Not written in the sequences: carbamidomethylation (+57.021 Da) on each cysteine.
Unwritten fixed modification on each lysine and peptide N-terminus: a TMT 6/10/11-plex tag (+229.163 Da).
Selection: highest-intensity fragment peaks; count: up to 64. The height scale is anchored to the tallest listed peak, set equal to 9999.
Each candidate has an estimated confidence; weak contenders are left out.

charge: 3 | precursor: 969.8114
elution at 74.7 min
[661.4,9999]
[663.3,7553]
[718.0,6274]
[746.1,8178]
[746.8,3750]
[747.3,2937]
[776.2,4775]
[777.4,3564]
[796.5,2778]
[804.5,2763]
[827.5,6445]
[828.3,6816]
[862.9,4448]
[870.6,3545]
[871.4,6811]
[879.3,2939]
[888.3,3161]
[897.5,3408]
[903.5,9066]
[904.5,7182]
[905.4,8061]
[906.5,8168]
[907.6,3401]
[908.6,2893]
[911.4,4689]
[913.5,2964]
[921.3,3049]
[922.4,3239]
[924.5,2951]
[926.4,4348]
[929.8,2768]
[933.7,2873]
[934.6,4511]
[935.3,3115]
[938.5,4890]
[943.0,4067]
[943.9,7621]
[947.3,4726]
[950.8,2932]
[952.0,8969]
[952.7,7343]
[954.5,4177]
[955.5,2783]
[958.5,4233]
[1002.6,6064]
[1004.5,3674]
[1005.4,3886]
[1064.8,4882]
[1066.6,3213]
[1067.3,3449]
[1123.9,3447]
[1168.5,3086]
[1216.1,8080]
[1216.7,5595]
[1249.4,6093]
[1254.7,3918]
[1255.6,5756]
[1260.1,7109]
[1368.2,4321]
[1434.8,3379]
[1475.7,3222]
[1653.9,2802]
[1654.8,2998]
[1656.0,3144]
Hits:
1) TTTASLVCQELGYSYVELNASDTR (90%)
Monoisotopic mass: 2906.4171 Da; Precursor error: -1.6 ppm; Bond coverage: 8 of 23; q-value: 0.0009; Protein match: Replication factor C subunit 1 (Rfc1, P35601); Position in protein: 642-665; Species: Mus musculus; Precursor neutral mass: 2906.412 Da
Peak identities: 663.3 y6; 746.1 b12^2; 776.2 y7; 804.5 b6; 827.5 b13^2; 903.5 b7; 905.4 y8; 952.7 b15^2; 1004.5 y9; 1066.6 b17^2; 1254.7 y11; 1653.9 b13; 1654.8 b13 iso1

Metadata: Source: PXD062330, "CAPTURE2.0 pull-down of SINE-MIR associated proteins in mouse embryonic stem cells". The sample originates from Mus musculus. Recorded for this sample: strain: embryonic stem cells; material: cells; extract: CAPTURE2.0 biotin pull-down (biotinylated dCas9 with MIR-targeting sgRNAs). The protein sample was treated with trypsin for digestion. The peptide ions were fragmented by CID; the mass spectrometer was Orbitrap Eclipse. MS2 resolution: low (0.5 m/z tolerance).